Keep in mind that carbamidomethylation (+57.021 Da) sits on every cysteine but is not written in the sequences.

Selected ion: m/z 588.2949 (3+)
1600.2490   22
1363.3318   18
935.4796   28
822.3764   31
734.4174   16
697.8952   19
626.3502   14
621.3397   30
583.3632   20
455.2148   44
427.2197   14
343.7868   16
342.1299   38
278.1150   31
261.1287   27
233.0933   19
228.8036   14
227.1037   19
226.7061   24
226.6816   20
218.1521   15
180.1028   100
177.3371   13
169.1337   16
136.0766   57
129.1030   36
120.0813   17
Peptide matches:
1. IM[+15.9949]PEDIIINCSKDAK, 90%
Modifications: oxidation on M2; Formula: C74H127N19O26S2; Calculated mass: 1761.8641 Da; Precursor error: -0.7 ppm; Share of listed intensity explained: 19%; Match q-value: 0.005; Protein match: DNA topoisomerase 1 (TOP1, P11387); Protein positions: 377-391; Order not shown by the fragments: I1-M2, P3-I7, N9-D13, A14-K15
Peak labels: 129.1030: y1-H2O; 218.1521: y2; 261.1287: b2; 822.3764: y7; 935.4796: y8

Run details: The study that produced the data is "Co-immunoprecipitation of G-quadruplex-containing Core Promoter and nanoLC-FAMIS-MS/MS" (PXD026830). Sample origin: Homo sapiens. Recorded for this sample: strain: HEK293T; material: nuclear extract; extract: pull-down with biotinylated G4-containing core promoter DNA; treatment: TMPyP4; dose: 20 µM. Peptides were produced with trypsin as the protease. Instrument = Orbitrap Exploris 480; fragmentation = HCD.